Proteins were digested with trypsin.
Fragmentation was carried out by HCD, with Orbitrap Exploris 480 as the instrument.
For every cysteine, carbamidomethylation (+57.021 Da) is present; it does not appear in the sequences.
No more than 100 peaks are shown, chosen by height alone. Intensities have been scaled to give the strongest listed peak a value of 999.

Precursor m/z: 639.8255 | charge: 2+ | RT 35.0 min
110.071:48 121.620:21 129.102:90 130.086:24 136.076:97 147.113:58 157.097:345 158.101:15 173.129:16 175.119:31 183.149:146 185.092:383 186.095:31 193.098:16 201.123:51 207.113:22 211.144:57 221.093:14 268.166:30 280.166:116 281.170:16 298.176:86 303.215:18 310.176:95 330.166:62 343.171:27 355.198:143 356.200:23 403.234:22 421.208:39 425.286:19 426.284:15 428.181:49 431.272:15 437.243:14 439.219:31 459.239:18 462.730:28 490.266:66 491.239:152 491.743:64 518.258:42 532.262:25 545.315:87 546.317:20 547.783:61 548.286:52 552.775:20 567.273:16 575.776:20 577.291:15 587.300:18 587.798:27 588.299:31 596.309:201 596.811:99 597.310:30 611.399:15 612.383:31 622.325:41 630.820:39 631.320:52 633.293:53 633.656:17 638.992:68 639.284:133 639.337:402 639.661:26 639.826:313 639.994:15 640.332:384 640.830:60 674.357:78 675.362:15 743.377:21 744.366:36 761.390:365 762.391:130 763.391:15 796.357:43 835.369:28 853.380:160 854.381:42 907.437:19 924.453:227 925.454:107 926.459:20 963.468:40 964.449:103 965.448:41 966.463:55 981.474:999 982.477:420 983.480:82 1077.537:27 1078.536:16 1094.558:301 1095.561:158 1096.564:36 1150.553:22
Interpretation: SPIGYSENQRK [firm, 99%]
Modified residues: none; Molecular formula: C54H87N17O19; Calculated monoisotopic mass: 1277.6364 Da; Residues the ladder does not order: none
Assignments:
147.113 y_1
303.215 y_2
431.272 y_3
545.315 y_4
674.357 y_5
761.390 y_6
924.453 y_7
462.730 y_7++
981.474 y_8
491.239 y_8++
1094.558 y_9
547.783 y_9++
596.309 y_10++
185.092 b_2
298.176 b_3
355.198 b_4
518.258 b_5
129.102 y_1-H2O
130.086 y_1-NH3
743.377 y_6-H2O
744.366 y_6-NH3
963.468 y_8-H2O
964.449 y_8-NH3
1077.537 y_9-NH3
587.300 y_10-H2O++
587.798 y_10-NH3++
280.166 b_3-H2O
157.097 a_2
490.266 a_5
630.820 precursor-H2O++
639.826 precursor++
183.149 internal-PI-CO
193.098 internal-GY-CO
211.144 internal-PI
221.093 internal-GY
268.166 internal-PIG
421.208 internal-IGYS
136.076 Y immonium
158.101 a_2 M+1
186.095 b_2 M+1
281.170 b_3-H2O M+1
356.200 b_4 M+1
491.743 y_8++ M+1
546.317 y_4 M+1
548.286 y_9++ M+1
588.299 y_10-NH3++ M+1
596.811 y_10++ M+1
597.310 y_10++ M+2
631.320 precursor-H2O++ M+1
640.332 precursor++ M+1
640.830 precursor++ M+2
675.362 y_5 M+1
762.391 y_6 M+1
763.391 y_6 M+2
925.454 y_7 M+1
926.459 y_7 M+2
965.448 y_8-NH3 M+1
982.477 y_8 M+1
983.480 y_8 M+2
1078.536 y_9-NH3 M+1
1095.561 y_9 M+1
1096.564 y_9 M+2